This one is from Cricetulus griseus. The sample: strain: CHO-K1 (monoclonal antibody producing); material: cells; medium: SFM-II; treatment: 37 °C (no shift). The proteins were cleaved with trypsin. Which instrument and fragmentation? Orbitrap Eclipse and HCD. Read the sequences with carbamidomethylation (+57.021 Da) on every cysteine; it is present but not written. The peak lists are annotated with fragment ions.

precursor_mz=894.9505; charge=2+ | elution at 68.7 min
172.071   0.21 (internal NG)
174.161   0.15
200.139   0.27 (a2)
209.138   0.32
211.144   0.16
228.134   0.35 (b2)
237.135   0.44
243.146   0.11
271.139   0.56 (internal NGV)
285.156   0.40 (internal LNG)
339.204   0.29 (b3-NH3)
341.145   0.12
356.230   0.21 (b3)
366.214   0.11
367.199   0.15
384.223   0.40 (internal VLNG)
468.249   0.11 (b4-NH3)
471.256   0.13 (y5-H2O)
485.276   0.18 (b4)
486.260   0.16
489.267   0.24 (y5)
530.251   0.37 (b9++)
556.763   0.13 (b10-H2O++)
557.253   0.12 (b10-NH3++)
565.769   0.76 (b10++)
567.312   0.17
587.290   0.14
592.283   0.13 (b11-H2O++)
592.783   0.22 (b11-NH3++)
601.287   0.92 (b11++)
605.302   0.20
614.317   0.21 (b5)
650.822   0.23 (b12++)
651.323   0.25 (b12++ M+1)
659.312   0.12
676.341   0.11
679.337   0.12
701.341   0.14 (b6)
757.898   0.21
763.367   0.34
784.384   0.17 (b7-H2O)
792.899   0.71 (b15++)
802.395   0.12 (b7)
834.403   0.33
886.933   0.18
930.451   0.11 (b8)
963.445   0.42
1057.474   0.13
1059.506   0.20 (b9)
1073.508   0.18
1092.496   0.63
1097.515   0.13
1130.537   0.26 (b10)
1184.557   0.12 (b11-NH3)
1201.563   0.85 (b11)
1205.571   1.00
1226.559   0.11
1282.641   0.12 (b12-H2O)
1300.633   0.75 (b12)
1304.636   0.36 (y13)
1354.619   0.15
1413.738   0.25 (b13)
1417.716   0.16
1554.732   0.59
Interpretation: NLKEESTQEAAVLNGVS
Conf.: 0.99
Lower-ranked matches: none in contention
Mods: none
Molecular formula: C74H125N21O30
Monoisotopic mass: 1787.8901 Da
Precursor mass error: -2.1 ppm
Intensity explained: 60%
Cleavages seen: 13 of 16
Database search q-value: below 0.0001
Observed mass: 1787.886 Da
Residues whose order the peaks leave open: N1-L2, N14-G15, V16-S17